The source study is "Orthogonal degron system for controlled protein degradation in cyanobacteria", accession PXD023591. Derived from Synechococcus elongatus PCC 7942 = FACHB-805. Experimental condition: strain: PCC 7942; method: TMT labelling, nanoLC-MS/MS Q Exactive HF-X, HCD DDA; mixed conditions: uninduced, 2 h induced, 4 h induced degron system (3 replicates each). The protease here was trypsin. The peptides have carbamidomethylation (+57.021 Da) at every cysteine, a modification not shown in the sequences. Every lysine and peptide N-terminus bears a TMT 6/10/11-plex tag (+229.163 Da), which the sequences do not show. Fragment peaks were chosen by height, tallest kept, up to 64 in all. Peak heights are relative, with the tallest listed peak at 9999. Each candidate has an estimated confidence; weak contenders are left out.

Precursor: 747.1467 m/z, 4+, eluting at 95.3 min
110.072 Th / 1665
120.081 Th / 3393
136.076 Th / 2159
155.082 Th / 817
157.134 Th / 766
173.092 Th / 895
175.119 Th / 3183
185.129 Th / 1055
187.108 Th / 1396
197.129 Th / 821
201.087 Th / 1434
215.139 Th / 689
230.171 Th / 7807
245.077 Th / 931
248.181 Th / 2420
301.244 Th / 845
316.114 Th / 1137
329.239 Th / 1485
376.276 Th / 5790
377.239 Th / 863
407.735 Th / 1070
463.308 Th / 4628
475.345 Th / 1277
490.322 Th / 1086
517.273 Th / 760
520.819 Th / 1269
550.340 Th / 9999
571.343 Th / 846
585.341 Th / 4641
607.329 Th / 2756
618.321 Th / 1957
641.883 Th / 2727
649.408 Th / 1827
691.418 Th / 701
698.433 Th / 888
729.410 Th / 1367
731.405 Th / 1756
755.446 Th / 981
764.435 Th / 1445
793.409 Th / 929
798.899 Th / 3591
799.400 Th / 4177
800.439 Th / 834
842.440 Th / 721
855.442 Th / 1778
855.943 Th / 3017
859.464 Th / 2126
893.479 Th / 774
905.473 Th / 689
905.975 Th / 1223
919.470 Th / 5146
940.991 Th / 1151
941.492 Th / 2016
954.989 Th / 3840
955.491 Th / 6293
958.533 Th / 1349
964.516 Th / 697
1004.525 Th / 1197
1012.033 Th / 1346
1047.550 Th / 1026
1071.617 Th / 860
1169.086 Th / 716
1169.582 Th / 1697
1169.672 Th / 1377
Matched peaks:
mz,ion
376.276,y(1)
463.308,y(2)
550.340,y(3)
649.408,y(4)
764.435,y(5)
893.479,y(6)
964.516,y(7)
329.239,b(1)
607.329,b(3)
793.409,b(4)
798.899,b(10)^2+
855.442,b(11)^2+
919.470,b(12)^2+
954.989,b(13)^2+
1169.086,b(17)^2+
301.244,a(1)
316.114,int AED
120.081,imm F
136.076,imm Y
230.171,tag ion
799.400,b(10)^2+ isotope
855.943,b(11)^2+ isotope
955.491,b(13)^2+ isotope
1169.582,b(17)^2+ isotope
Candidate: VYDWFEERLEIQAIAEDVSSK 99%
Calculated mass: 2984.5537 Da
Error: +1.3 ppm
Explained intensity: 58%
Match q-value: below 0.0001
Source protein: Cytochrome b6 (petB, Q54711)